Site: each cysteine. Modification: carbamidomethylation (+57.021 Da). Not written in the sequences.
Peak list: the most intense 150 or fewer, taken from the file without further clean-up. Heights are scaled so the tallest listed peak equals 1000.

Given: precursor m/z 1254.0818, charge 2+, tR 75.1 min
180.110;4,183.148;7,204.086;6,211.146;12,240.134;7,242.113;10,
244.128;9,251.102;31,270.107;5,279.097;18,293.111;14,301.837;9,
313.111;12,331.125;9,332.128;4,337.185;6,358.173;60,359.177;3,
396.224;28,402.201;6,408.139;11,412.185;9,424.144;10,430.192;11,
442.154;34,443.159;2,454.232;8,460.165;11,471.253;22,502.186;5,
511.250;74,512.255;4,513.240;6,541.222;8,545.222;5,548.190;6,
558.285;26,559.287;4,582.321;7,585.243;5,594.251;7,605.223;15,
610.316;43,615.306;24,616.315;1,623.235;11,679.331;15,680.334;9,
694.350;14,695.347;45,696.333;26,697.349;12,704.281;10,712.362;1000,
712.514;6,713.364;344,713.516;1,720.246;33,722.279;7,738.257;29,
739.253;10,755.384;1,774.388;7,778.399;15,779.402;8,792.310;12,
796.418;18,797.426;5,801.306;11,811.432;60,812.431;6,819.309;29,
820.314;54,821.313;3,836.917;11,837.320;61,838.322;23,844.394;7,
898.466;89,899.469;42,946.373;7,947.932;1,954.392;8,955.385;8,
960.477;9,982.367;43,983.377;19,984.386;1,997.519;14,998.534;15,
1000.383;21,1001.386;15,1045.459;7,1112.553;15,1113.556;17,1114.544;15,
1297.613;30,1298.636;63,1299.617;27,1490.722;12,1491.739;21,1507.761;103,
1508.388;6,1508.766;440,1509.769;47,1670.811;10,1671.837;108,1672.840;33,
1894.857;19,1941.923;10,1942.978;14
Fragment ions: y7 712.36, y7 13C 713.36, y15 1507.76, y9 898.47, int PLGQD 511.25, b8 837.32, y3 358.17, y8 811.43, y7-NH3 695.35, int PLGQDV 610.32, b9-H2O 982.37, y9 13C 899.47, b7-H2O 720.25, a2 251.10, y13 1297.61, b8-H2O 819.31, b7 738.26, int PLGQ 396.22, y5 558.29, y6 615.31, b8 13C 838.32, y4 471.25, b9 1000.38, b9-H2O 13C 983.38, b2 279.10, y11 13C 1113.56, y11 1112.55, b6-H2O 605.22, b9 13C 1001.39, int YE 293.11, y7-H2O 694.35, y10 997.52, y14-NH3++ 697.35, y15-NH3 1490.72, b3 408.14, int QDVS 430.19, b6 623.24, y16 1670.81, y19 1941.92, int PGS 242.11, y2 244.13, int GTGD 331.13, y4-NH3 454.23, b5-H2O 548.19, y8 13C 812.43, int PLGQD 13C 512.26, int GTGD 13C 332.13, y5 13C 559.29, y3 13C 359.18, b9-H2O 13C2 984.39
Best candidate: DYEGTGDVYPLGQDVSVPGSLND[-18.0106]K
Match confidence: probable
Intensity explained: 67%; Bond coverage: 18 of 23; Organism: Sordaria macrospora; Order not shown by the fragments: D1-Y2, G4-T5, P10-L11, G12-Q13, D23-K24

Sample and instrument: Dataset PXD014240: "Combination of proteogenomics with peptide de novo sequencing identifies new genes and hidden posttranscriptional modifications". Organism of origin: Sordaria macrospora. Enzyme used for proteolysis: trypsin.